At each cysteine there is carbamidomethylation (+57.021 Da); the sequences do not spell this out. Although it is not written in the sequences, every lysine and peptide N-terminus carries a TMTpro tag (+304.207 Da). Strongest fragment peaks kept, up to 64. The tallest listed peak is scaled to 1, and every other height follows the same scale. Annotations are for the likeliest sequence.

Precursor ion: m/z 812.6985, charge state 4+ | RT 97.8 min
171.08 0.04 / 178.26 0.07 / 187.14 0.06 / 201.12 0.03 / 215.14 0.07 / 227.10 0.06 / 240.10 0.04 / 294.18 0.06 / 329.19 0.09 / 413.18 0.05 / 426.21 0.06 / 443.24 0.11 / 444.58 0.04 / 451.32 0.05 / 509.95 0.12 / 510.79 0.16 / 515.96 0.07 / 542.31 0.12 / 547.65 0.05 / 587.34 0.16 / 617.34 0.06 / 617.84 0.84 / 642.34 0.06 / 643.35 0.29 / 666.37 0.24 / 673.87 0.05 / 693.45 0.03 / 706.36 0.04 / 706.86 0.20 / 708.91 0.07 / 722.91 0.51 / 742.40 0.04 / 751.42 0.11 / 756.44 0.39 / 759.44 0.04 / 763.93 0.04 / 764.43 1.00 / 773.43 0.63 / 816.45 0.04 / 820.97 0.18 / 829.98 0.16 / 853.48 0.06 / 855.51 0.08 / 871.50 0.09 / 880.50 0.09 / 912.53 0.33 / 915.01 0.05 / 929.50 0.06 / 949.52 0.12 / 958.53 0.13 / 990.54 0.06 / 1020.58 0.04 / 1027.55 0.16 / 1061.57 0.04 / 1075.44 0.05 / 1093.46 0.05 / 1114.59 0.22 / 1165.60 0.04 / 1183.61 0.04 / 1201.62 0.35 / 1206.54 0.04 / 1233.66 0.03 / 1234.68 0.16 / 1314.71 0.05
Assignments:
187.14,int(LT-CO)
201.12,int(SL)
215.14,int(LT)
329.19,y3
426.21,y4-NH3
443.24,y4
510.79,b6++
542.31,y5
617.84,b8++
643.35,y6
666.37,b9++
722.91,b10++
756.44,y7
764.43,b11-H2O++
773.43,b11++
820.97,b12-H2O++
829.98,b12++
855.51,y8
871.50,b13-H2O++
880.50,b13++
912.53,y9
915.01,b14-H2O++
958.53,b15-H2O++
1020.58,b6
1027.55,y10
1114.59,y11
1183.61,y12-H2O
1201.62,y12
1234.68,b8
1314.71,y13
Best hit: YRIPADVDPLTITSSLSSDGVLTVNGPR
Estimated probability: 90%
Precursor error: +7.0 ppm | Bonds covered: 18 of 27 | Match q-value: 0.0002 | Source protein: Alpha-crystallin B chain (Cryab, P23927) | Protein positions: 122-149 | Organism: Mus musculus | Observed mass: 3246.765 Da | Order taken from the database: Y1-D6, V7-D8, G26-R28

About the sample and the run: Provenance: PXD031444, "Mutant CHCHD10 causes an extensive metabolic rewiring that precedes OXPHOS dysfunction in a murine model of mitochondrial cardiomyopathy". Sampled organism(s): Mus musculus. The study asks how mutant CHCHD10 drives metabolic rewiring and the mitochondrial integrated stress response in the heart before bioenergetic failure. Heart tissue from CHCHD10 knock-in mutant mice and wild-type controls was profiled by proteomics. Experimental condition: material: heart. Enzyme: trypsin. Acquisition: HCD on Orbitrap Fusion Lumos.